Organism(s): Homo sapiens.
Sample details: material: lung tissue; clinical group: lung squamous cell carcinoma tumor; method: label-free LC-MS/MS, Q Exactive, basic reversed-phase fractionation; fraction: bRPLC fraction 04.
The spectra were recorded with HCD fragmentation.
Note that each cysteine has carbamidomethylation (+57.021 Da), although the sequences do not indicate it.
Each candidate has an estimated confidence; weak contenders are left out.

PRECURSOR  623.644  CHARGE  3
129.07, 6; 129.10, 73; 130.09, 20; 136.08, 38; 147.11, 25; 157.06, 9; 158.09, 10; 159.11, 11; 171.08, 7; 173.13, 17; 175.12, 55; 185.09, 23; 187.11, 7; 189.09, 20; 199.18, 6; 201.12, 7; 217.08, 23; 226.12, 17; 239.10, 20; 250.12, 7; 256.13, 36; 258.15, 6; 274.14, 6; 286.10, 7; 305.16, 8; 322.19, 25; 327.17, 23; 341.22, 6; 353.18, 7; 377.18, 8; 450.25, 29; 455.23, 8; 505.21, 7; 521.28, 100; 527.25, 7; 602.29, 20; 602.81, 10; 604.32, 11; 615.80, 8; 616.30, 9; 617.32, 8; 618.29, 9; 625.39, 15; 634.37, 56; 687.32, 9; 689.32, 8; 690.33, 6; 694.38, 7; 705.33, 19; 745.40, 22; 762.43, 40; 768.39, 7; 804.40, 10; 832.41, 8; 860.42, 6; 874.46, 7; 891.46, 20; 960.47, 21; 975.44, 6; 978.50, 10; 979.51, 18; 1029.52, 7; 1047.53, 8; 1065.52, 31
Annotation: {"175.12": "y1", "322.19": "y2", "450.25": "y3", "521.28": "y4", "634.37": "y5", "762.43": "y6", "891.46": "y7", "978.50": "y8", "1065.52": "y9", "505.21": "b4", "618.29": "b5", "705.33": "b6", "804.40": "b7", "158.09": "y1-NH3", "305.16": "y2-NH3", "745.40": "y6-NH3", "874.46": "y7-NH3", "1047.53": "y9-H2O", "617.32": "y11-H2O++", "687.32": "b6-H2O", "159.11": "int. SV-CO", "173.13": "int. SI-CO", "187.11": "int. SV", "189.09": "int. ES-CO", "201.12": "int. SI", "217.08": "int. ES", "256.13": "int. SVS-H2O", "274.14": "int. SVS"}
Best candidate: CKESISVSSEQLAQFR
Estimated confidence: 98%
Lower-ranked matches: none close
PTMs: only the fixed ones
Formula: C78H129N23O28S
Intensity explained: 56%
Bonds covered: 12 of 15
Organism: Homo sapiens
Measured neutral mass: 1867.910 Da
Residues the ladder does not order: C1-S4